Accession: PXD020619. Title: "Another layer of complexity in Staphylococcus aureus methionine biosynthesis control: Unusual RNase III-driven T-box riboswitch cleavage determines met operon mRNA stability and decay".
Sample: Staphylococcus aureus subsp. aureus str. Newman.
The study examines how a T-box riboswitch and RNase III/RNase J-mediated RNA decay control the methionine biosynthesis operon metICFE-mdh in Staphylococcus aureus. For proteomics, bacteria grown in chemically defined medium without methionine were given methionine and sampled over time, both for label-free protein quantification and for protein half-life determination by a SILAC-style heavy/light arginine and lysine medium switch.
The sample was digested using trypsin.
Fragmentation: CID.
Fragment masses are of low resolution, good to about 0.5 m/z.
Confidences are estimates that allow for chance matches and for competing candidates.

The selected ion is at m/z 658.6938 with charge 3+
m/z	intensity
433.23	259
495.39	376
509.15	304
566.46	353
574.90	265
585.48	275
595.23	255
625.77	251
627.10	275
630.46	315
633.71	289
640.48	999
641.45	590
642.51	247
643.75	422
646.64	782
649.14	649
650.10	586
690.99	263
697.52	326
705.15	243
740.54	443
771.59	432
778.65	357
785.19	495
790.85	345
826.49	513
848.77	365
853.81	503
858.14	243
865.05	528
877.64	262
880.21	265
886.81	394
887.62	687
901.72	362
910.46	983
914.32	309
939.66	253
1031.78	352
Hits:
1. AGNK(+8)GAEAAVSAIEMANLLK(+8) (confidence 0.90)
Mods: a heavy SILAC label on K4 and a heavy SILAC label on K20; Chemical formula: C71[13C]12H144N20[15N]4O28S; Monoisotopic mass: 1973.0587 Da; Mass error: +0.5 ppm; Matched intensity: 24%; Cleavages seen: 7 of 19; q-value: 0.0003; Protein: 6,7-dimethyl-8-ribityllumazine synthase (ribH, A6QHU9); Protein positions: 131-150; Species: Staphylococcus aureus; Measured neutral mass: 1973.060 Da; Order not shown by the fragments: A1-V10, S11-A12, N17-L19
Fragment ions: 495.39 is y4; 566.46 is y5; 574.90 is b13++; 697.52 is y6; 705.15 is b15++; 740.54 is b16++; 826.49 is y7; 877.64 is b10; 910.46 is b19++; 939.66 is y8